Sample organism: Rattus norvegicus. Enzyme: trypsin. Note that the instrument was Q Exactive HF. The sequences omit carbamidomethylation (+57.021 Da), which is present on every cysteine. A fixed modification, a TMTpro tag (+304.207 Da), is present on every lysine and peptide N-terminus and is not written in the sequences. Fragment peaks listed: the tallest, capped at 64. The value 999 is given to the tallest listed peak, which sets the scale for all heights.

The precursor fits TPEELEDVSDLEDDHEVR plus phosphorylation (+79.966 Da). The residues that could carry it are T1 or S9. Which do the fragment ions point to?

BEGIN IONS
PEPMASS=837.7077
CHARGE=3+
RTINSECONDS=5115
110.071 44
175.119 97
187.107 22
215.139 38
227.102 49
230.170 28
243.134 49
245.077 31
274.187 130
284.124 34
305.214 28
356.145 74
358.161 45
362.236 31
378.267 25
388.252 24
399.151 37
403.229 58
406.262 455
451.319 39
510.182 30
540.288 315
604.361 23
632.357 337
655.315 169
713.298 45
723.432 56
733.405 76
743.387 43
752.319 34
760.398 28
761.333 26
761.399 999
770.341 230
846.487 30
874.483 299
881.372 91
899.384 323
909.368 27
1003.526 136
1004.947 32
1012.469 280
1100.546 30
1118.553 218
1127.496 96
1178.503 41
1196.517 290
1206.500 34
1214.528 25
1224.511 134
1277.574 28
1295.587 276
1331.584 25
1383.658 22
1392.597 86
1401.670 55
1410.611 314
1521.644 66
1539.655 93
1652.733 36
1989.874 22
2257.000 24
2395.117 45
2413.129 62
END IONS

Fits S9, not T1: b1 at 406.262, b3 at 632.357 and b4 at 761.399. So it is S9: TPEELEDVS[Phospho]DLEDDHEVR.

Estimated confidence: confident
Assigned peaks: y1 (175.12), y2 (274.19), y3 (403.23), y4 (540.29), y5 (655.32), y6 (770.34), y7 (899.38), y8 (1012.47), y9 (1127.50), b1 (406.26), b3 (632.36), b4 (761.40), b5 (874.48), b6 (1003.53), b7 (1118.55), y7-H2O (881.37), y10-H3PO4 (1196.52), y11-H3PO4 (1295.59), y12-H3PO4 (1410.61), y13-H3PO4 (1539.66), y14-H3PO4 (1652.73), b4-H2O (743.39), b7-H2O (1100.55), b10-H3PO4 (1401.67), a1 (378.27), a3 (604.36), a4 (733.41), a5 (846.49), internal EL-CO (215.14), internal PE (227.10), internal EL (243.13), internal ED (245.08), internal PEE (356.15), internal LED (358.16), internal PEELED (713.30), immonium H (110.07), cleaved tag (305.21)